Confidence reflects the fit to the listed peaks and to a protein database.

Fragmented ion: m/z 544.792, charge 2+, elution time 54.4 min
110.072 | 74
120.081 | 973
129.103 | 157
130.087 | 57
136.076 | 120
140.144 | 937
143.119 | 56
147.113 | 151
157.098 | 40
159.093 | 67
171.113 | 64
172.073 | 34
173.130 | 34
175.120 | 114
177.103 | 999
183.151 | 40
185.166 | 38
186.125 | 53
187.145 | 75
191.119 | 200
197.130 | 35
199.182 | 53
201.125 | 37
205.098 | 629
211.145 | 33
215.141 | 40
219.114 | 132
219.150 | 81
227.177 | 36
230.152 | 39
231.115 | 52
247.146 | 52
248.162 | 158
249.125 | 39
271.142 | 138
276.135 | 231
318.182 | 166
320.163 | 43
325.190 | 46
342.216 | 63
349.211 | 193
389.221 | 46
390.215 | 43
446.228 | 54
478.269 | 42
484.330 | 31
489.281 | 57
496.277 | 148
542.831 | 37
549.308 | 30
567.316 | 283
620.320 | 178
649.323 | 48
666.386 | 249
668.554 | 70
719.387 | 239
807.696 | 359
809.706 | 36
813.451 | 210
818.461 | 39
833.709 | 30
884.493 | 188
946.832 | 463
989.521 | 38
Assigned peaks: 147.113 is y1 +K, 248.162 is y2 +T, 349.211 is y3 +T, 496.277 is y4 +F, 567.316 is y5 +A, 666.386 is y6 +V, 813.451 is y7 +F, 884.493 is y8 +A, 205.098 is b2 +GF, 276.135 is b3 +A, 129.103 is y1-H2O, 130.087 is y1-NH3, 230.152 is y2-H2O, 478.269 is y4-H2O, 549.308 is y5-H2O, 177.103 is a2, 143.119 is internal-VA-CO, 171.113 is internal-VA, 191.119 is internal-FA-CO, 219.114 is internal-FA, 219.150 is internal-FV-CO, 231.115 is internal-FT-H2O, 247.146 is internal-FV, 249.125 is internal-FT, 318.182 is internal-AFV, 320.163 is internal-AFT, 389.221 is internal-AFVA, 120.081 is imm(F)
Peptide candidates:
1. GFAFVAFTTK, confident
Elemental formula: C54H77N11O13
Intensity explained: 60%
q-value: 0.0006
Precursor neutral mass: 1087.569 Da
Order taken from the database: G1-F2

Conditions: Digest: trypsin. MS/MS fragmentation: HCD.